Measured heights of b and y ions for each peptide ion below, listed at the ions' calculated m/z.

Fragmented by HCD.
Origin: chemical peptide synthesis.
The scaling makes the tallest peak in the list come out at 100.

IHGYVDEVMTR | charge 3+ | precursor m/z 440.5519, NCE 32
  175.119 17 = y1+
  204.107 3 = y3++
  251.150 23 = b2+
  253.641 2 = y4++
  276.167 23 = y2+
  308.172 15 = b3+
  407.207 100 = y3+
  425.210 2 = y7++
  457.224 4 = b8++
  471.235 19 = b4+
  506.276 35 = y4+
  570.303 5 = b5+
  635.318 11 = y5+
  685.330 18 = b6+
  750.345 7 = y6+
  814.373 22 = b7+
  913.441 1 = b8+

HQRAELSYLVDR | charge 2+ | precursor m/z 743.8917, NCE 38
  175.119 100 = y1+
  266.125 20 = b2+
  290.146 7 = y2+
  368.198 4 = b6++
  389.214 5 = y3+
  411.714 12 = b7++
  422.226 8 = b3+
  493.246 16 = b8++
  502.298 5 = y4+
  549.788 7 = b9++
  611.333 4 = y10++
  622.306 11 = b5+
  665.362 4 = y5+
  675.362 7 = y11++
  735.390 22 = b6+
  752.394 11 = y6+
  822.422 8 = b7+
  865.478 14 = y7+
  985.485 17 = b8+
  994.520 8 = y8+
  1065.557 21 = y9+
  1098.569 11 = b9+
  1197.637 3 = b10+
  1312.664 16 = b11+

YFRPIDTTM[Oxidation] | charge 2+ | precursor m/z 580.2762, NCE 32
  166.053 100 = y1+
  267.101 20 = y2+
  368.149 4 = y3+
  467.240 21 = b3+
  677.377 10 = b5+
  792.404 51 = b6+
  893.452 16 = b7+
  994.499 17 = b8+